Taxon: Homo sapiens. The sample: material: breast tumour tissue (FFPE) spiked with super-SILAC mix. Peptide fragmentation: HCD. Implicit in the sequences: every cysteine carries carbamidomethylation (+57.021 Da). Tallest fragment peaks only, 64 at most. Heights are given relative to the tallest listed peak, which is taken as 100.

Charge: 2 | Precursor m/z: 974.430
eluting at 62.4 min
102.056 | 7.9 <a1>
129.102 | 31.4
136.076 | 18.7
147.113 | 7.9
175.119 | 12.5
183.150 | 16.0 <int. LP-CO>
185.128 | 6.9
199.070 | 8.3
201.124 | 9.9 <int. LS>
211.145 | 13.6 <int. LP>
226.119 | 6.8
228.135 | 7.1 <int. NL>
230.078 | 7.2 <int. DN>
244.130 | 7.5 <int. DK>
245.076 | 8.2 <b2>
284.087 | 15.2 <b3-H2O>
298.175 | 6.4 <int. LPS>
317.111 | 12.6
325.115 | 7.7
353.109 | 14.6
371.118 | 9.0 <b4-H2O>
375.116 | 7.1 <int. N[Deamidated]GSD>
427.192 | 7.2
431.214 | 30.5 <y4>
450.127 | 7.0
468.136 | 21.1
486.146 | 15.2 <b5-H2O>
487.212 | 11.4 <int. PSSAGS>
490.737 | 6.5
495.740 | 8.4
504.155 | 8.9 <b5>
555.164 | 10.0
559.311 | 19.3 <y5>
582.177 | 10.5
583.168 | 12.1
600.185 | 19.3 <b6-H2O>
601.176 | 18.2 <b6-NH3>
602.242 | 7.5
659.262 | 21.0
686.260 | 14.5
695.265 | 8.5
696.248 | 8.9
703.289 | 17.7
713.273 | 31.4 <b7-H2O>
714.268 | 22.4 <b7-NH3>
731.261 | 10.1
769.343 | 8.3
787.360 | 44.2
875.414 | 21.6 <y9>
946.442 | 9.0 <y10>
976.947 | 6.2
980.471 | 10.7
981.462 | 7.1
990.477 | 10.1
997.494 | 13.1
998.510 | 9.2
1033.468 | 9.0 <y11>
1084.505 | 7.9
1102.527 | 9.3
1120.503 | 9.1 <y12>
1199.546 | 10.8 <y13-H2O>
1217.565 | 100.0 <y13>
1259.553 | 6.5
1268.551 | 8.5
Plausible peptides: {"EN[Deamidated]GSDNLPSSAGSGDKPLSD": 0.90}
Mods: deamidation on N2
Theoretical neutral mass: 1946.8341 Da
Bonds covered: 9 of 19
From protein: Tumor protein D54 (TPD52L2, O43399)
Protein positions: 183-202
Protein's organism: Homo sapiens
Neutral mass: 1946.845 Da
Residues whose order the peaks leave open: E1-N2, G3-D5, N6-L7, G12-D15, P17-D20